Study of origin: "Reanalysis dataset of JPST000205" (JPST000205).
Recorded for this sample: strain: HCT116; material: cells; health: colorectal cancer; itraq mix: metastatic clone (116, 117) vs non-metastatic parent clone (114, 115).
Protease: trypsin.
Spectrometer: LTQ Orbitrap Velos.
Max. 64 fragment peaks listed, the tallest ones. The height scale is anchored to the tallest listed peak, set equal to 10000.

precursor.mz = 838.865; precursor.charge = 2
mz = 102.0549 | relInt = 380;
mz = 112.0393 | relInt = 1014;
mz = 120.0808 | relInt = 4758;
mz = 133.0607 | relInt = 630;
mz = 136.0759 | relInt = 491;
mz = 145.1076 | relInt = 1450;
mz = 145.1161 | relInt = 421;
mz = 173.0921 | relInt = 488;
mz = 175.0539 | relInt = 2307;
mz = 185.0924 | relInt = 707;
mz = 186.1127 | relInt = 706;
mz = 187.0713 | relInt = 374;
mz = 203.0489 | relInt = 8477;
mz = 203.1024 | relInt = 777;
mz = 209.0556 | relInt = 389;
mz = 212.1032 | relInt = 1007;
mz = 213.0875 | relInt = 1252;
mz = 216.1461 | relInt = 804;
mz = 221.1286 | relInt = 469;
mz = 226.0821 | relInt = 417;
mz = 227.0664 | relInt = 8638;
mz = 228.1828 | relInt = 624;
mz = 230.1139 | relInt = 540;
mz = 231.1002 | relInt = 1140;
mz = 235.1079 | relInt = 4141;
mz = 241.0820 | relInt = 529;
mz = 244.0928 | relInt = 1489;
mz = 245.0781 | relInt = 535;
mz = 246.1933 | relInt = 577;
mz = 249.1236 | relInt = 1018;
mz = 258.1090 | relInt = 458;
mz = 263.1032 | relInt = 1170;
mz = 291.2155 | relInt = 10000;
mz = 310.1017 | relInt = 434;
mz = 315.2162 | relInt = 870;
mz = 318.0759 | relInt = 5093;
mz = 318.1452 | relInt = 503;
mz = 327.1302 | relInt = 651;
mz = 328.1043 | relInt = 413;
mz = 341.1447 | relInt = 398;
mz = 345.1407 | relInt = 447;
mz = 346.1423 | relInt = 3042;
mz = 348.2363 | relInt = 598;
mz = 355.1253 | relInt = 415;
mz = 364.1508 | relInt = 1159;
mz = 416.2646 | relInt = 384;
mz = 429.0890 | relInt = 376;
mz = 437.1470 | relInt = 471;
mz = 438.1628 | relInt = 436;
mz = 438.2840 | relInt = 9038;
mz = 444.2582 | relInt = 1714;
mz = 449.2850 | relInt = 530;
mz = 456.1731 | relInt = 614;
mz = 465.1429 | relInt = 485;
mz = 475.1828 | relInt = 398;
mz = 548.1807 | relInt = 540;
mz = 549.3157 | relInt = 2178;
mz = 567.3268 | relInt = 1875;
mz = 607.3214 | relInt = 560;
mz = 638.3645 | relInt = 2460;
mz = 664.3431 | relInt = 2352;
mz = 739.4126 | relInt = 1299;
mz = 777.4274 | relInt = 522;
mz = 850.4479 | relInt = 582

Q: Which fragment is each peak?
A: 291.22 = y1+, 438.28 = y2+, 567.33 = y3+, 638.36 = y4+, 739.41 = y5+, 203.05 = b1+, 318.08 = b2+, 465.14 = b3+, 549.32 = y3-H2O+, 850.45 = y6-NH3+, 548.18 = b4-H2O+, 175.05 = a1+, 437.15 = a3+, 173.09 = int(TA), 203.10 = int(TE-CO), 212.10 = int(QT-H2O), 213.09 = int(TE-H2O), 221.13 = int(FT-CO), 227.07 = int(ED-H2O), 230.11 = int(QT), 231.10 = int(TE), 235.11 = int(DF-CO), 244.09 = int(DQ), 245.08 = int(ED), 249.12 = int(FT), 263.10 = int(DF), 327.13 = int(DQT-H2O), 345.14 = int(DQT), 346.14 = int(DFT-H2O), 364.15 = int(DFT), 102.05 = E immonium, 120.08 = F immonium

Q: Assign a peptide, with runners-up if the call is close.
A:
1) [Acetyl]-C[Carbamidomethyl]DFTEDQTAEFK[iTRAQ4plex] (prob. 0.99)

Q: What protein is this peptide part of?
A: Myosin light polypeptide 6 (MYL6, P60660), residues 2 to 13.

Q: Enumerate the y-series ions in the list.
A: y1, y2, y3, y4 and y5.